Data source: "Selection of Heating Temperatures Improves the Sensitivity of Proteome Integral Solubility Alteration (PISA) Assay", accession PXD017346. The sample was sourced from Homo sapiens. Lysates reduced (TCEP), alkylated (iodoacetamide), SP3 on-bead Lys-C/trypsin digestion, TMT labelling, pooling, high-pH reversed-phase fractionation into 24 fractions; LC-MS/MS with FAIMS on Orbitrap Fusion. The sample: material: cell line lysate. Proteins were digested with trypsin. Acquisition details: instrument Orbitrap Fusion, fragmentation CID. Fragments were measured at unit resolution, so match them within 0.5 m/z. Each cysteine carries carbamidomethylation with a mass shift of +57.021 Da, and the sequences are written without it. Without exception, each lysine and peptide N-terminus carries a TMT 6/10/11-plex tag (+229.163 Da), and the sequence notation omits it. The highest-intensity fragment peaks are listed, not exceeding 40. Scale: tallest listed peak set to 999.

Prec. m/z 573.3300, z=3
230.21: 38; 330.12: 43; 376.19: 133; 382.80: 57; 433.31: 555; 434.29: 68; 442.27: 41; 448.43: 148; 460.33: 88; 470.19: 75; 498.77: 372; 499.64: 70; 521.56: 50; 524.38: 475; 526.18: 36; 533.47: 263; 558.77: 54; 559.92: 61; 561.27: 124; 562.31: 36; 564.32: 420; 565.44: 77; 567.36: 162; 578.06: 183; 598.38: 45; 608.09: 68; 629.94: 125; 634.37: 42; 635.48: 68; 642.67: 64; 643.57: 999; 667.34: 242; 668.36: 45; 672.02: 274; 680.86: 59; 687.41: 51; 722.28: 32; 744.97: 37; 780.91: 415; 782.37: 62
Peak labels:
| m/z | ion |
|---|---|
| 376.19 | y1+ +K |
| 433.31 | y2+ +G |
| 564.32 | y3+ +M |
| 635.48 | y4+ +A |
| 722.28 | y5+ +S |
| 526.18 | y8++ +PMT |
| 442.27 | b2+ +VL |
| 667.34 | b4+ +PQ |
| 448.43 | b6++ +PM |
| 498.77 | b7++ +T |
| 578.06 | b9++ +SA |
| 643.57 | b10++ +M |
| 672.02 | b11++ +G |
| 629.94 | y10-H2O++ |
| 533.47 | b8-H2O++ |
| 567.36 | parent-H2O+++ |
| 434.29 | y2+ M+1 |
| 565.44 | y3+ M+1 |
| 668.36 | b4+ M+1 |
Plausible peptides:
- VLPQPMTSAMGK (confidence 99%)
Modifications: only the fixed ones | Share of listed intensity explained: 68% | Backbone bonds with an ion: 8 of 11 | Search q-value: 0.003 | Protein match: Protein NEDD1 (NEDD1, Q8NHV4) | Residues: 352-363 | Neutral mass: 1716.968 Da | Cleavage: one end was not made by the enzyme